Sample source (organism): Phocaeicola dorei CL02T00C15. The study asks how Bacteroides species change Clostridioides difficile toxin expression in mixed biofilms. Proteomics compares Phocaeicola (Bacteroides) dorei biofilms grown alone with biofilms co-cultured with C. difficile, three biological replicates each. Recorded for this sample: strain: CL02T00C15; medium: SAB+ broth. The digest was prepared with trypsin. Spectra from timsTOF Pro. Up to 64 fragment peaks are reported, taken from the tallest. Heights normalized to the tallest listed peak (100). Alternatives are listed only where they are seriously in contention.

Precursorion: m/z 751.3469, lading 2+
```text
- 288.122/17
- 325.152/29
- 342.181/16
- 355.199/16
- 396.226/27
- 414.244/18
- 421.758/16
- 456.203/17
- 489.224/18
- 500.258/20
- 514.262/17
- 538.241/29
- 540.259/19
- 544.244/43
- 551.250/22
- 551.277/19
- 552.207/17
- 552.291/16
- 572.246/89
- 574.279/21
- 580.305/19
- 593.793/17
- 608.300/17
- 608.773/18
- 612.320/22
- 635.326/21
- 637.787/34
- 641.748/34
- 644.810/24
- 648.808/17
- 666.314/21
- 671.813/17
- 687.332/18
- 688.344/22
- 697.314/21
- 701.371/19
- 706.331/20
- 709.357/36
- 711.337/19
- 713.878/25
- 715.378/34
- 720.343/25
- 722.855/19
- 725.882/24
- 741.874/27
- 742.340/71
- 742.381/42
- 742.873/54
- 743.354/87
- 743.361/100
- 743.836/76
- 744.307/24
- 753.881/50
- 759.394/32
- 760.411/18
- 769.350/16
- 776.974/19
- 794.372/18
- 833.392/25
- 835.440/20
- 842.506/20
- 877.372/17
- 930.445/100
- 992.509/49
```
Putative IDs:
- GTEFHPGENIGMGR (prob. 60%)
Observed mass: 1500.679 Da
Marked peaks:
y8	833.392
y9	930.445
b3	288.122
b5	572.246
precursor-18^2+	742.340